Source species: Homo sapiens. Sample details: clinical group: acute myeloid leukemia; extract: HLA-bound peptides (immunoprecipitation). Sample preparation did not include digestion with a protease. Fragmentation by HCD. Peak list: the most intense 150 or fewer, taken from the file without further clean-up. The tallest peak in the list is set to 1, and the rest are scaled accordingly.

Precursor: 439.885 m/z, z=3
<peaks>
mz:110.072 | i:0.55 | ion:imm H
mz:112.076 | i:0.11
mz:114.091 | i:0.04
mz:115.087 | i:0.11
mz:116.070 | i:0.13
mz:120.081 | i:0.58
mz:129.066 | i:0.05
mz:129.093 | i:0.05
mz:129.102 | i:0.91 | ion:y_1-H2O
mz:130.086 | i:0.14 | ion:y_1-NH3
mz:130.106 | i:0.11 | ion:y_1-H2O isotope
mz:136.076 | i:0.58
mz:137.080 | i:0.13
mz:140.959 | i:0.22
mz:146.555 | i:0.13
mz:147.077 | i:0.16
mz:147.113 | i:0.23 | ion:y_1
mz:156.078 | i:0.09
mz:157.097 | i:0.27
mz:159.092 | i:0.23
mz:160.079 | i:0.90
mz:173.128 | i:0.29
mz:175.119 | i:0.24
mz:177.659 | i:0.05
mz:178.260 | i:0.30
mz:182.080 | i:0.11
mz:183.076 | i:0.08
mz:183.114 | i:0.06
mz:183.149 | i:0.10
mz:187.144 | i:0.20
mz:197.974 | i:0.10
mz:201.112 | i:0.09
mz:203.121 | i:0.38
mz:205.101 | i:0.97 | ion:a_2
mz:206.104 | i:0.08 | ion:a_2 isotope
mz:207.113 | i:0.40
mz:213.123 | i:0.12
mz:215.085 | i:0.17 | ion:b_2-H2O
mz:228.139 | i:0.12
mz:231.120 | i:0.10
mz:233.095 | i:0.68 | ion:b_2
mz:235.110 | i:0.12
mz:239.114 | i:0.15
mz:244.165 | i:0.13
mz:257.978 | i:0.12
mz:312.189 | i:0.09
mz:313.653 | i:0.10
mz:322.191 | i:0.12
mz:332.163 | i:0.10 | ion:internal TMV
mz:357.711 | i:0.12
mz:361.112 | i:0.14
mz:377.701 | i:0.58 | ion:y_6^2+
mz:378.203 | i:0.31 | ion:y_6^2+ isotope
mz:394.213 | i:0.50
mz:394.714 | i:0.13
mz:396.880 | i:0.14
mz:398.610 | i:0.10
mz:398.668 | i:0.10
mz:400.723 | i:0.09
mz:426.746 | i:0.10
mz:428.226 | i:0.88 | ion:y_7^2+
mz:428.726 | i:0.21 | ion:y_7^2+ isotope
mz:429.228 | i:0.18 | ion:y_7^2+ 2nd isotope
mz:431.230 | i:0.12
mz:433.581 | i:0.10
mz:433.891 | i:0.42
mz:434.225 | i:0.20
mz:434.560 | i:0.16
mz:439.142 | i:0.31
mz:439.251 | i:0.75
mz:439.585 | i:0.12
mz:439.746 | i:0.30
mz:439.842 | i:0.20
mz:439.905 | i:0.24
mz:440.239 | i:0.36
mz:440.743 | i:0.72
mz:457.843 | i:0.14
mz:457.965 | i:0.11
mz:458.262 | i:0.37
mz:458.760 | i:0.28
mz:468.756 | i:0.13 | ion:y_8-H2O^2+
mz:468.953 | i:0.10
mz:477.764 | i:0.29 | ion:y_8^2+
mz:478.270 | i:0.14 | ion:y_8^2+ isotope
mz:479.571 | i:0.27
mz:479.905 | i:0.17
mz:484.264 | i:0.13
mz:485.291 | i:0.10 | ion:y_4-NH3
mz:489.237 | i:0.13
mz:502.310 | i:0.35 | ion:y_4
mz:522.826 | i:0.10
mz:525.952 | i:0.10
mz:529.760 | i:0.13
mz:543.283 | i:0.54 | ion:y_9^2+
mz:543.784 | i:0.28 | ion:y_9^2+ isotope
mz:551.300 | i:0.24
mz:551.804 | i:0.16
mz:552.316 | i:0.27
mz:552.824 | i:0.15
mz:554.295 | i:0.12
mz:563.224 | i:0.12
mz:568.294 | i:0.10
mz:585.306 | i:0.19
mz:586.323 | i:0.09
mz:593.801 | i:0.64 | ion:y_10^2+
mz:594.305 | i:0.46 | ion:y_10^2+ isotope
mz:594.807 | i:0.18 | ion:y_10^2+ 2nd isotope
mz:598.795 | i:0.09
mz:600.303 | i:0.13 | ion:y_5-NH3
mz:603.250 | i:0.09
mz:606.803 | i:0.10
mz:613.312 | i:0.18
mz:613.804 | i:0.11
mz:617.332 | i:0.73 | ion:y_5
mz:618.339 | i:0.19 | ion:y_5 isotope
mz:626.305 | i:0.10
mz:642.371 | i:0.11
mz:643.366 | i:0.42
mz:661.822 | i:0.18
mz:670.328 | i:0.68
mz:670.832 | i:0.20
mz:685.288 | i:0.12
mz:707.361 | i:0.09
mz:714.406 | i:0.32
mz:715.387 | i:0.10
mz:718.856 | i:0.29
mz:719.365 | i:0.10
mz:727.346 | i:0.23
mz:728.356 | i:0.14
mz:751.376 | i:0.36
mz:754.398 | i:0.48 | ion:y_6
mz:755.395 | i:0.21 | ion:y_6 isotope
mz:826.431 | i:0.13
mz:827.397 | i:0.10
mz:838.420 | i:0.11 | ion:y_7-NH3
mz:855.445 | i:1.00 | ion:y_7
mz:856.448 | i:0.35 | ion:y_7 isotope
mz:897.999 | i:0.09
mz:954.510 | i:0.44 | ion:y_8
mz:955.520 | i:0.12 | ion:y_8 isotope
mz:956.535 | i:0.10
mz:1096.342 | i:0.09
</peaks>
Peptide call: MTMVTHDQARK
Match confidence: 99%
Modifications: none | Chemical formula: C53H92N18O17S2 | Monoisotopic mass: 1316.6329 Da | Share of listed intensity explained: 38% | Backbone bonds with an ion: 8 of 10 | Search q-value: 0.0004 | Protein's organism: Homo sapiens | Stretches of unproven order: Q8-R10